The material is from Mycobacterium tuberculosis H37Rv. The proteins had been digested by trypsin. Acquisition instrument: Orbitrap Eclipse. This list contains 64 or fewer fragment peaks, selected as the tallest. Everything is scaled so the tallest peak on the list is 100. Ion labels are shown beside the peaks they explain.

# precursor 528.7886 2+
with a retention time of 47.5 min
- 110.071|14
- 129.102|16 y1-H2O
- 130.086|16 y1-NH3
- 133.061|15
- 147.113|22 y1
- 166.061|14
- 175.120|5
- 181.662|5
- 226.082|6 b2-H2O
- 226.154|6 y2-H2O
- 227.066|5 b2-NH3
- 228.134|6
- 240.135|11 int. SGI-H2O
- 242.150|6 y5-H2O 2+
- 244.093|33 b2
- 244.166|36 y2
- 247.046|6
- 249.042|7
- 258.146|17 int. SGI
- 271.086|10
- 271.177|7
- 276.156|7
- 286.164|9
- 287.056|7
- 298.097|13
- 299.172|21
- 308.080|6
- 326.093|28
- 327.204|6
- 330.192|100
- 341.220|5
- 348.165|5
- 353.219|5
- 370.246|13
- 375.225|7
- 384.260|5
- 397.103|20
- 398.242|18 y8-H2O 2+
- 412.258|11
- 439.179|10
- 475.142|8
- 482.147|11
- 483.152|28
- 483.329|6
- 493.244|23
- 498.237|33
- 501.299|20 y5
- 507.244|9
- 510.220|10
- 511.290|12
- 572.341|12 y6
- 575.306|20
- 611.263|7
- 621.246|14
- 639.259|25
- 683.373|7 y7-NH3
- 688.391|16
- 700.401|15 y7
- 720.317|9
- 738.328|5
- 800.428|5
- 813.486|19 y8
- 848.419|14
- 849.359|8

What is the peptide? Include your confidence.
DQLQASGIPK
Reliability: 99%

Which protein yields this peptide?
N-acetylmuramoyl-L-alanine amidase Rv3717 (Rv3717, I6Y4D2), residues 162 to 171.

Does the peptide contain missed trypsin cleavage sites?
There are none.

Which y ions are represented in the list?
y1, y2, y5, y6, y7 and y8.